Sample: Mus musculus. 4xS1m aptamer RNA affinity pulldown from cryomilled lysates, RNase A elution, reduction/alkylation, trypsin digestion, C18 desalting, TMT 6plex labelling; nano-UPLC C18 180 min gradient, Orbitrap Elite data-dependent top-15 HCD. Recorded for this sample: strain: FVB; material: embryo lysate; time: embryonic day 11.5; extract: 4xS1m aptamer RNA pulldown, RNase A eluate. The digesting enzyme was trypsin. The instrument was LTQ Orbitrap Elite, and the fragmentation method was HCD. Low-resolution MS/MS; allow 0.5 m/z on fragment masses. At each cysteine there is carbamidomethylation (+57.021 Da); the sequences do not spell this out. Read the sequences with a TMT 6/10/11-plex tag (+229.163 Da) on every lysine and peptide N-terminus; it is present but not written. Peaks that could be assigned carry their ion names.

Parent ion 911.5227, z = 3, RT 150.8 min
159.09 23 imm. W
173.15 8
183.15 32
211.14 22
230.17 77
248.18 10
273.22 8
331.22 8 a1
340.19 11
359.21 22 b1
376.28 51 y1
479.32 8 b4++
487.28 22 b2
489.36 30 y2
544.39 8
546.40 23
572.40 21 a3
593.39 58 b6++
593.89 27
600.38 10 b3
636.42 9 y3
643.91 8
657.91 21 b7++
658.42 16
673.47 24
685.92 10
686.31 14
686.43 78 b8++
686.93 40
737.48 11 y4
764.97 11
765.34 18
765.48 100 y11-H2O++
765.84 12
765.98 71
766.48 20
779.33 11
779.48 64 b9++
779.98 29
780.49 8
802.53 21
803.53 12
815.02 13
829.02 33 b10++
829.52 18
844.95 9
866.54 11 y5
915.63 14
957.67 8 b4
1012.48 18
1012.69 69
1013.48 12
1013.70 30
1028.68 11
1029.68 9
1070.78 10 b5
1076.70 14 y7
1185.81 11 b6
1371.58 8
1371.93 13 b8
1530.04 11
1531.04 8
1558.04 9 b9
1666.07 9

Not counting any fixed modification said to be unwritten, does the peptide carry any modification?
Yes. Reportable: oxidation on M15.

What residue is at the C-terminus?
Lysine (K)

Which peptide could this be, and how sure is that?
EQIKLDEGWVPLETM[+15.9949]IK
Match probability: 0.99
Close rivals: none in contention

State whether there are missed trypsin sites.
Count: 1. Location: after K4.

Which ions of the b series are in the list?
b1, b2, b3, b4, b5, b6, b7, b8, b9 and b10.

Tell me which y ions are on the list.
y1, y2, y3, y4, y5 and y7.